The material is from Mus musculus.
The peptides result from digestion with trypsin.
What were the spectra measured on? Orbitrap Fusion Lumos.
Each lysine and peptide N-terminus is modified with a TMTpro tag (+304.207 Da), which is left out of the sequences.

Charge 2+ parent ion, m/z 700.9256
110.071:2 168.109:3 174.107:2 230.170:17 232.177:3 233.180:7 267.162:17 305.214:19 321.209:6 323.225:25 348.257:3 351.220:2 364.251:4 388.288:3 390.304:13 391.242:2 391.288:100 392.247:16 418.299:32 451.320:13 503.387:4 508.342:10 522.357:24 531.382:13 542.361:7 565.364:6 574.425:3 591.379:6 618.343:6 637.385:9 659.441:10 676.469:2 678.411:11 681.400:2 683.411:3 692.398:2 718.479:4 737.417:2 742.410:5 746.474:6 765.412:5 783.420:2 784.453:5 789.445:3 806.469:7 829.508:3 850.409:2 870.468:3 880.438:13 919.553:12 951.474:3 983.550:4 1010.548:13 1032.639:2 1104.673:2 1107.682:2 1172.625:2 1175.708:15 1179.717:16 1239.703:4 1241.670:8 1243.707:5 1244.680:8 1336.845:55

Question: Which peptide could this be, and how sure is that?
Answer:
  IIQSM(ox)GK, probability 99%

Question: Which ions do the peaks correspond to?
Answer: b1 = 418.30, tag ion = 305.21, a1 = 390.30, b2 = 531.38, y1 = 451.32, y6-CH4SO = 919.55, y4-CH4SO = 678.41, b3 = 659.44, y2 = 508.34, y5-CH4SO = 806.47, b4 = 746.47, y3-CH4SO = 591.38, y4 = 742.41, a4 = 718.48, a2 = 503.39, y6 = 983.55, b5-CH4SO = 829.51, y5 = 870.47

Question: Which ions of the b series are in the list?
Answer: b1, b2, b3 and b4.

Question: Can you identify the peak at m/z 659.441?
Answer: That's b3 at m/z 659.441, in other words the first 3 residues (IIQ), charge 1+.

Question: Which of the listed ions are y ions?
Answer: y1, y2, y4, y5 and y6.

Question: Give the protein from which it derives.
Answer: Immunity-related GTPase family M protein 1 (Irgm1, Q60766), residues 177 to 183 (other genes whose proteins hold it: 1).